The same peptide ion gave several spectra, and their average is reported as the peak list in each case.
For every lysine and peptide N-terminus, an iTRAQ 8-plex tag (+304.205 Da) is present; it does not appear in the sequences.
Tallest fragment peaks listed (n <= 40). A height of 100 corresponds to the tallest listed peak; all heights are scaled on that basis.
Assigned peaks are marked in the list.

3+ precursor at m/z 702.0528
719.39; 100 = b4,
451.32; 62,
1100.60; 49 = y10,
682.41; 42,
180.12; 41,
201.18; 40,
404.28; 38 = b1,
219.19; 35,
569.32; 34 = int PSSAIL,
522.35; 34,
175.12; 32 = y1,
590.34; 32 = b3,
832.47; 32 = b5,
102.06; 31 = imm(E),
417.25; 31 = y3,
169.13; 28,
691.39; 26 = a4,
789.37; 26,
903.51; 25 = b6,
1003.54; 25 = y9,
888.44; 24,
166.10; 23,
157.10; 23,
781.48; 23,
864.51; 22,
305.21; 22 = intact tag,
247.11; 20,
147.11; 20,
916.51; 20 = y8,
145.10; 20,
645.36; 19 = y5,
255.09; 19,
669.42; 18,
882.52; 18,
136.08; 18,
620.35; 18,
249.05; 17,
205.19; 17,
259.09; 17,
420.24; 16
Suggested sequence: VADELATPSSAILDIER 99%
Modified residues: only the fixed ones; Explained intensity: 45%; Cleavages seen: 11 of 16; From protein: Aspartate-semialdehyde dehydrogenase (asd, P0A9Q9); Residues: 186-202; Protein's organism: Escherichia coli; Stretches of unproven order: A2-D3, S10-I12, L13-D14, I15-E16

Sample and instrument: Species sampled: Escherichia coli. These are HCD spectra.